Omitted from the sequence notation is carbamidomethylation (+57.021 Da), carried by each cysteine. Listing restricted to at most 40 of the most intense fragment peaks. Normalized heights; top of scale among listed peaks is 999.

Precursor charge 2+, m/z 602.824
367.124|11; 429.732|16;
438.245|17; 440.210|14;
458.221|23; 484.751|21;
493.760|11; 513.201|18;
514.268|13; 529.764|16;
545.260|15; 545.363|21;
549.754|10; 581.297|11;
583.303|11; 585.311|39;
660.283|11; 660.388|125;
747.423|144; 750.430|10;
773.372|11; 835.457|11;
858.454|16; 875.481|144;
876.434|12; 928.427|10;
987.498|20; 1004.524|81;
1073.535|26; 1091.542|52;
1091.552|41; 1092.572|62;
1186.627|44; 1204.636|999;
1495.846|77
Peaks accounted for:
* 545.363 = y4
* 660.388 = y5 +D
* 747.423 = y6 +S
* 875.481 = y7 +Q
* 438.245 = y7^2+
* 1004.524 = y8 +E
* 1091.552 = y9 +S
* 458.221 = b4
* 545.260 = b5 +S
* 660.283 = b6 +D
* 858.454 = y7-NH3
* 429.732 = y7-NH3^2+
* 987.498 = y8-NH3
* 493.760 = y8-H2O^2+
* 1073.535 = y9-H2O
* 440.210 = b4-H2O
* 928.427 = b8-NH3
* 1204.636 = prec
Proposed sequence: ISEQSDAK[+86.0368]LK, probability 0.85 / anything else, probability 0.15
Chemical formula: C51H89N13O20
Explained intensity: 80%
From protein: ATP synthase F(1) complex subunit alpha, mitochondrial (Atp5f1a, Q03265)
Location: 532-541
Measured neutral mass: 1203.633 Da

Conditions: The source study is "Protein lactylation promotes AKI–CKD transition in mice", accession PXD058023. This one is from Mus musculus. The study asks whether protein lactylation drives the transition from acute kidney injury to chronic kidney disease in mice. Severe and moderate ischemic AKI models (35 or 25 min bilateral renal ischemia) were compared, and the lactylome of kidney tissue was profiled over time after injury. Sample conditions: material: kidney. Peptides were produced with trypsin as the protease. Measurements were performed with timsTOF Pro as the instrument. Peaks come from MaxQuant's processed lists, in which most multiply charged fragments are given as 1+.